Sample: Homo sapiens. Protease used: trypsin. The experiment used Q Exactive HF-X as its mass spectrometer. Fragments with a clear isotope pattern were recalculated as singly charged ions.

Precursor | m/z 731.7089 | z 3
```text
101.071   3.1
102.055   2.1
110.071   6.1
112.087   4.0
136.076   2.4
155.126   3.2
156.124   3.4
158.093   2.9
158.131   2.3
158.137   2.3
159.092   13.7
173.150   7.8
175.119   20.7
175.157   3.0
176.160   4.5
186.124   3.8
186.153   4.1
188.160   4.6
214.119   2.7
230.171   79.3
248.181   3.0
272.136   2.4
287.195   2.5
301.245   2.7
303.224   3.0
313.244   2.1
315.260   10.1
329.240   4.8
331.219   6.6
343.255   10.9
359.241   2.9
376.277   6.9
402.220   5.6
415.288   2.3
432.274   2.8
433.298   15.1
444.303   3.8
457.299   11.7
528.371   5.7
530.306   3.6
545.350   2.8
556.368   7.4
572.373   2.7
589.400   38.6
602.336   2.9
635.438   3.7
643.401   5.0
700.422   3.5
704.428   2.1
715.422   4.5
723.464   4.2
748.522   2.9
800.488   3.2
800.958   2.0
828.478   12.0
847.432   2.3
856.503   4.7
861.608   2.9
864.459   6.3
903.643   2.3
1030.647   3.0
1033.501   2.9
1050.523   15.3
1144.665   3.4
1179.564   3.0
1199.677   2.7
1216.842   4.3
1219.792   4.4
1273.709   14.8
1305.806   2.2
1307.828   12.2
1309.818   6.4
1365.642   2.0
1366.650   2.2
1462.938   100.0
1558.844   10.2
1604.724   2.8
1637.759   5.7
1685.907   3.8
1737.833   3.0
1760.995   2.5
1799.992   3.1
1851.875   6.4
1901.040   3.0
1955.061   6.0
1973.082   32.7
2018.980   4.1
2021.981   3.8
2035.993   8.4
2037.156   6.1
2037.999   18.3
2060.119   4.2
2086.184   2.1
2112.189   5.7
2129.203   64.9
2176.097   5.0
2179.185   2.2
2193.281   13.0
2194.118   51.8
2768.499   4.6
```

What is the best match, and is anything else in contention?
[+229.1629]-INVSGQWEGEC[+57.0215]N[+0.9840]GK[+229.1629]R (very strong, 99%)

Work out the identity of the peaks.
175.119 y1, 589.400 y3, 704.428 y4, 864.459 y5, 1050.523 y7, 1179.564 y8, 1365.642 y9, 1637.759 y12, 343.255 b1, 457.299 b2, 556.368 b3, 643.401 b4, 700.422 b5, 828.478 b6, 1604.724 b12, 158.093 y1-NH3, 572.373 y3-NH3, 847.432 y5-NH3, 1033.501 y7-NH3, 315.260 a1, 528.371 a3, 800.488 a6, 101.071 Q immonium, 102.055 E immonium, 112.087 R-NH3 immonium, 159.092 W immonium, 230.171 tag ion, 1366.650 y9 13C

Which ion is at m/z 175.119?
m/z: 175.119 | Ion: y1 | Description: the last residue (R), charge 1+